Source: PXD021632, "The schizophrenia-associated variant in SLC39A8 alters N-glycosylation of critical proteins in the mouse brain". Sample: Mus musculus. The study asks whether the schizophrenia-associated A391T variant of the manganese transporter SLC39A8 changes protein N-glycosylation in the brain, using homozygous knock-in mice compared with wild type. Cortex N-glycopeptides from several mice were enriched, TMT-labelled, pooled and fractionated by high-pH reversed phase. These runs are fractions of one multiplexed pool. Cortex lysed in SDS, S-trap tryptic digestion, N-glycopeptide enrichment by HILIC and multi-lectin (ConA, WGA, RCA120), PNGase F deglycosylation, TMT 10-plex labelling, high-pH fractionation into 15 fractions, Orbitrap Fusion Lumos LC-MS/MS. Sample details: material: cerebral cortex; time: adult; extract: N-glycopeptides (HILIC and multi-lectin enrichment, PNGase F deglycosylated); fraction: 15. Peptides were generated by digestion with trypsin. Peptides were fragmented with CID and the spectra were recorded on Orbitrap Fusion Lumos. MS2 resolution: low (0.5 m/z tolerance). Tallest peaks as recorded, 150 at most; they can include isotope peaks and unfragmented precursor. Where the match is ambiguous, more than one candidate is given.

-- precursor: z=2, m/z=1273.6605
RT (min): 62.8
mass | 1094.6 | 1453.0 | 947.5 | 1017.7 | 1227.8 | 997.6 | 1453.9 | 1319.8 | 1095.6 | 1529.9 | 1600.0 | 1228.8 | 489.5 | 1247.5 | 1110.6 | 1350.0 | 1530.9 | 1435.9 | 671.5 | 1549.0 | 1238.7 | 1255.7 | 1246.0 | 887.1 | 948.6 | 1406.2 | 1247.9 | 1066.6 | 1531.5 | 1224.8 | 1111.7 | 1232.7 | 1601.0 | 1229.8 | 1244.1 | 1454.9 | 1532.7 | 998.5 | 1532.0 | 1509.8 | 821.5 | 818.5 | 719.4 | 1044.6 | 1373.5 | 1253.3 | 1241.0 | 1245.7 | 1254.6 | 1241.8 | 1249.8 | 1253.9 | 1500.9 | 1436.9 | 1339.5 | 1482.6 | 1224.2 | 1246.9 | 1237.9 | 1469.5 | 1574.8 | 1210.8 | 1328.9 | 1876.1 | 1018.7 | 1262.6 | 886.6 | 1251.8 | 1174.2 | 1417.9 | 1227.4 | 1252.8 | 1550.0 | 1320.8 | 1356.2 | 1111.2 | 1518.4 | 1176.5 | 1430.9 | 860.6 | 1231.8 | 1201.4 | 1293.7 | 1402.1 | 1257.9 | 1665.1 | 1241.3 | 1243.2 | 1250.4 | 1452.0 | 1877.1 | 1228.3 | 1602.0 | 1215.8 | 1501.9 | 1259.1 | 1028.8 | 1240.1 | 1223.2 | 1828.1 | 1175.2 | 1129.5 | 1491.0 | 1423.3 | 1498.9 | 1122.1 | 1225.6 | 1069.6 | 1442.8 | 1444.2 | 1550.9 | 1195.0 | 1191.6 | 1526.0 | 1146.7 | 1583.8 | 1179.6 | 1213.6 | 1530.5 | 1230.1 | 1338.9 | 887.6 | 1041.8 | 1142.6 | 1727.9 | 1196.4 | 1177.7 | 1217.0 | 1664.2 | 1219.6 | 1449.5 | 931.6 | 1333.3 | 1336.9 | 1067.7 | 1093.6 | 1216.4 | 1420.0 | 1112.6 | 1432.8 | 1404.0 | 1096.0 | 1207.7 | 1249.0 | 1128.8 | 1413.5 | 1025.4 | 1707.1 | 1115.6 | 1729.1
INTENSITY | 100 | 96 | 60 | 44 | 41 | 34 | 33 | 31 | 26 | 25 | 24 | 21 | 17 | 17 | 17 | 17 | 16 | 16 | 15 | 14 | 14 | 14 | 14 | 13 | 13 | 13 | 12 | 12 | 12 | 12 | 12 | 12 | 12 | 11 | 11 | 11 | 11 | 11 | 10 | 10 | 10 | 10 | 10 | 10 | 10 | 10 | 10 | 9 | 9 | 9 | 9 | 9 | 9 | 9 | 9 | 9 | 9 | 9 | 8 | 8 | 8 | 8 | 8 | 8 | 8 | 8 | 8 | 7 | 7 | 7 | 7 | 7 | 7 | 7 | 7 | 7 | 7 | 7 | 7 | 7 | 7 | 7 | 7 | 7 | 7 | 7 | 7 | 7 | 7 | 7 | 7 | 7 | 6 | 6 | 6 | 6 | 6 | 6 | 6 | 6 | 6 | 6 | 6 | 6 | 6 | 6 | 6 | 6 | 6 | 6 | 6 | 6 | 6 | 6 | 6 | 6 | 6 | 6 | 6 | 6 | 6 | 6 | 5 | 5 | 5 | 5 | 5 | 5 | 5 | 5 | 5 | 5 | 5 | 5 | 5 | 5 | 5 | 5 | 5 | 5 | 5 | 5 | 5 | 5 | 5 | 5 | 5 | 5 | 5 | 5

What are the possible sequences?
- (tmt)-FMYFEFPQPLPVC(cam)GDIK(tmt), probability 0.99

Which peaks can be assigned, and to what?
489.5 -> y2+, 671.5 -> b3+, 818.5 -> b4+, 821.5 -> y5+, 947.5 -> b5+, 948.6 -> b5+ isotope, 1017.7 -> y7+, 1018.7 -> y7+ isotope, 1066.6 -> a6+, 1094.6 -> b6+, 1095.6 -> b6+ isotope, 1191.6 -> b7+, 1210.8 -> y9-NH3+, 1227.8 -> y9+, 1319.8 -> b8+, 1320.8 -> b8+ isotope, 1338.9 -> y10-NH3+, 1453.0 -> y11+, 1453.9 -> y11+ isotope, 1529.9 -> b10+, 1600.0 -> y12+, 1601.0 -> y12+ isotope, 1876.1 -> y14+, 1877.1 -> y14+ isotope

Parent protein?
Phosphatidylinositol 3,4,5-trisphosphate 3-phosphatase and dual-specificity protein phosphatase PTEN (Pten, O08586), residues 238 to 254.

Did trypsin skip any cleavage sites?
Zero.

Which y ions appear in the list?
y2, y5, y7, y9, y11, y12 and y14.

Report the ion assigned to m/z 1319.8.
m/z 1319.8 is b8+: the first 8 residues (FMYFEFPQ), charge 1+.